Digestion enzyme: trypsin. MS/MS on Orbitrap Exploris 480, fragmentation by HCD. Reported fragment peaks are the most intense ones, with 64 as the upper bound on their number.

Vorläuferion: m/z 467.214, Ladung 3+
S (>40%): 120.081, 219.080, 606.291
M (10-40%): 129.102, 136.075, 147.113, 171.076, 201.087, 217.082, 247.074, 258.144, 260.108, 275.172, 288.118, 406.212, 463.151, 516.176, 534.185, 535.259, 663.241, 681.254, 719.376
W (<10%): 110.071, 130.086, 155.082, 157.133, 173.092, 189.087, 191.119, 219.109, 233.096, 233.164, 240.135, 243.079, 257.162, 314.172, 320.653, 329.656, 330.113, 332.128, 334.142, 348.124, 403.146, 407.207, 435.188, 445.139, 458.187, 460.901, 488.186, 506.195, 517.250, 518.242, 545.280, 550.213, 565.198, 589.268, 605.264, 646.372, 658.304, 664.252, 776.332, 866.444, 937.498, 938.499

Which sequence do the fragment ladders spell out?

The precursor at m/z 467.214, charge 3+, has a neutral mass of 1398.620 Da.

Start at 19.018 (water plus a proton) and follow the y series from the C-terminus:
y1 147.113: +128.095 = K
y2 275.172: +128.059 = Q
y3 406.212: +131.040 = M
y4 535.259: +129.047 = E
y5 606.291: +71.032 = A
y6 719.376: +113.085 = L/I
y7 866.444: +147.068 = F
From the last y ion to the whole peptide (MH+): 533.18 = a gap (residues unknown)

The b series goes from the N-terminus, and its starting value is a proton (1.007):
b2 247.074: +246.067 = possibly C(+45.99) + P, or D + M (order not shown)
b3 348.124: +101.050 = T
b4 463.151: +115.027 = D
b5 534.185: +71.034 = A
b6 681.254: +147.069 = F

What the steps support is <gap 246.067>TDAFLAEMQK; they leave the rest open. L = Leu or Ile.

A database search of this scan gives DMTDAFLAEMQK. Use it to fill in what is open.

DM weighs 246.067, for the gap of 246.067.
Total: 1398.616 Da calculated, 1398.620 Da from the precursor.

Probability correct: 0.99
Marked peaks:
* 147.113 = y1
* 275.172 = y2
* 406.212 = y3
* 535.259 = y4
* 606.291 = y5
* 719.376 = y6
* 866.444 = y7
* 247.074 = b2
* 348.124 = b3
* 463.151 = b4
* 534.185 = b5
* 681.254 = b6
* 129.102 = y1-H2O
* 130.086 = y1-NH3
* 257.162 = y2-H2O
* 258.144 = y2-NH3
* 517.250 = y4-H2O
* 589.268 = y5-NH3
* 518.242 = y9-NH3²⁺
* 330.113 = b3-H2O
* 445.139 = b4-H2O
* 516.176 = b5-H2O
* 663.241 = b6-H2O
* 776.332 = b7-H2O
* 219.080 = a2
* 506.195 = a5
* 173.092 = internal AE-CO
* 189.087 = internal TD-CO
* 201.087 = internal AE
* 217.082 = internal TD
* 233.096 = internal MT
* 260.108 = internal MQ
* 288.118 = internal TDA
* 314.172 = internal LAE
* 332.128 = internal AEM
* 334.142 = internal DAF
* 435.188 = internal TDAF
* 120.081 = immonium F